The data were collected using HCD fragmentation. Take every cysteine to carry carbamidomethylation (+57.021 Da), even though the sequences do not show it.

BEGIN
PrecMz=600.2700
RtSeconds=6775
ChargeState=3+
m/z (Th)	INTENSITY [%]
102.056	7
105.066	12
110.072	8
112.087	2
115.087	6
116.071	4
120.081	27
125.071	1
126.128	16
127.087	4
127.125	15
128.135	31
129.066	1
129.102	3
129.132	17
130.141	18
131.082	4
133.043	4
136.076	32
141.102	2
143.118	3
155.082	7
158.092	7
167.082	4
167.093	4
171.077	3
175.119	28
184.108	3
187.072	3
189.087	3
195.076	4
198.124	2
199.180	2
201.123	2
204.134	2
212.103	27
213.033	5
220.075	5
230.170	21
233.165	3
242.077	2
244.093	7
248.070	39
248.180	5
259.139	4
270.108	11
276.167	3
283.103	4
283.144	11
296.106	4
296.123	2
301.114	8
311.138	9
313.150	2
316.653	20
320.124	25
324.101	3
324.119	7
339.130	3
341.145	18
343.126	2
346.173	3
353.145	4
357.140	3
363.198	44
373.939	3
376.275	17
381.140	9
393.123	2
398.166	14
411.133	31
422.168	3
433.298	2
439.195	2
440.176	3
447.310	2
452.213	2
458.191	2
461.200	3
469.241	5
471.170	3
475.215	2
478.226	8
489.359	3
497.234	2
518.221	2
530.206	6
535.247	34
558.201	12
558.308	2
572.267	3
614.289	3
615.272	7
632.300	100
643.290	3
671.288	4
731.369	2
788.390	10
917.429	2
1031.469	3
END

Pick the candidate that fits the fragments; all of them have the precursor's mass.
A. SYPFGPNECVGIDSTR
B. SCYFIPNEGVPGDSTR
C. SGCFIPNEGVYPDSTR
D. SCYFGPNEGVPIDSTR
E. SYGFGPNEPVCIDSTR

B

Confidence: highly likely
Peak annotations:
- y1, 175.12
- y2, 276.17
- y3, 363.20
- y4, 478.23
- y5, 535.25
- y6, 632.30
- y6 2+, 316.65
- y7, 731.37
- y8, 788.39
- y9, 917.43
- y10, 1031.47
- b2, 248.07
- b3, 411.13
- b4, 558.20
- b5, 671.29
- y1-NH3, 158.09
- y2-NH3, 259.14
- y3-NH3, 346.17
- y4-NH3, 461.20
- y5-NH3, 518.22
- y6-H2O, 614.29
- y6-NH3, 615.27
- b3-H2O, 393.12
- a2, 220.08
- a4, 530.21
- a5, 643.29
- internal PG-CO, 127.09
- internal PG, 155.08
- internal ST-H2O, 171.08
- internal PN-CO, 184.11
- internal EG, 187.07
- internal ST, 189.09
- internal PN, 212.10
- internal NE, 244.09
- internal PGD, 270.11
- internal NEG-H2O, 283.10
- internal YF-CO, 283.14
- internal CY-CO, 296.11
- internal NEG, 301.11
- internal YF, 311.14
- internal CY, 324.10
- internal PNE, 341.15
- internal PGDS, 357.14
- internal PNEG, 398.17
- internal PGDST, 458.19
- internal CYF, 471.17
- internal PNEGV, 497.23
- imm E, 102.06
- imm R-NH3, 112.09
- imm F, 120.08
- imm C(cam), 133.04
- imm Y, 136.08